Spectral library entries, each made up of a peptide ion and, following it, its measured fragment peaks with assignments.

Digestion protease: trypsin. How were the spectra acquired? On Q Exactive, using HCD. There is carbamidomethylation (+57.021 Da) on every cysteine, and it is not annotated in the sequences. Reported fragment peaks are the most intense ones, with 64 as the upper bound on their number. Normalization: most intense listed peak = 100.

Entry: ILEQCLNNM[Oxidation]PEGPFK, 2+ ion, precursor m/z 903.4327
110.072/7
120.081/8 imm(F)
128.932/5
129.065/13
129.102/8 y1-H2O
130.087/8 y1-NH3
133.043/10 imm(C(cam))
147.113/17 y1
175.119/8
185.472/5
194.115/5
199.180/74 a2
227.175/58 b2
240.097/20 internal EQ-H2O
240.134/5
243.134/14 internal LE
246.127/7
258.107/19 internal EQ
296.463/6
356.216/12 b3
371.190/9 internal LEQ
373.244/11
385.157/6
391.232/18 y3
400.126/16
403.675/6
440.214/6
448.254/71 y4
463.220/6
513.205/7
528.237/7
531.221/8 internal LEQC
582.264/6
644.304/6 b5
656.339/8 y6-H2O
674.350/100 y6
684.827/7
685.318/9
716.821/7 y12-H2O²⁺
717.298/8 y12-NH3²⁺
757.380/13 b6
804.367/7 y7-NH3
821.382/14 y7
871.422/17 b7
872.436/7
935.421/17 y8
968.438/11 b8-NH3
985.482/27 b8
986.470/12
1032.434/8 y9-NH3
1049.463/26 y9
1098.549/18 y10-CH4SO
1162.546/15 y10
1163.564/10
1258.578/22 y11-CH4SO
1322.587/12 y11
1323.580/13 y11 iso1
1368.064/7
1369.635/6
1515.695/8
Confidence: 0.99